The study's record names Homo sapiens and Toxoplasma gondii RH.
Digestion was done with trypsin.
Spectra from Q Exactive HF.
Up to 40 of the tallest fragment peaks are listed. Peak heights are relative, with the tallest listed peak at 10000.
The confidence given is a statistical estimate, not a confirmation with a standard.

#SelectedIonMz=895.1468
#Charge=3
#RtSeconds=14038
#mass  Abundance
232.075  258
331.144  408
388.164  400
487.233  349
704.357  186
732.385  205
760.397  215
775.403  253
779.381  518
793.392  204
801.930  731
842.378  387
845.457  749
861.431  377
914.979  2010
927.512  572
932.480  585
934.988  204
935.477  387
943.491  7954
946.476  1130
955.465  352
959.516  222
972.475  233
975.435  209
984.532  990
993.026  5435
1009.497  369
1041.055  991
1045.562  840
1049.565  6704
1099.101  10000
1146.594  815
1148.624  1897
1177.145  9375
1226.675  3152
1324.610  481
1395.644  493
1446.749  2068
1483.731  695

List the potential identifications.
1. C[+57.0215]AVGVVLVGPERPGYANVLC[+57.0215]GLVQR, 0.99

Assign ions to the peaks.
y6: 732.385
y7: 845.457
y13: 1446.749
y14 2+: 801.930
y16 2+: 914.979
y17 2+: 943.491
y18 2+: 993.026
y19 2+: 1049.565
y20 2+: 1099.101
y21 2+: 1148.624
y22 2+: 1177.145
y23 2+: 1226.675
b2: 232.075
b3: 331.144
b4: 388.164
b5: 487.233
y8-NH3: 927.512
y19-NH3 2+: 1041.055

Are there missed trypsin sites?
Zero.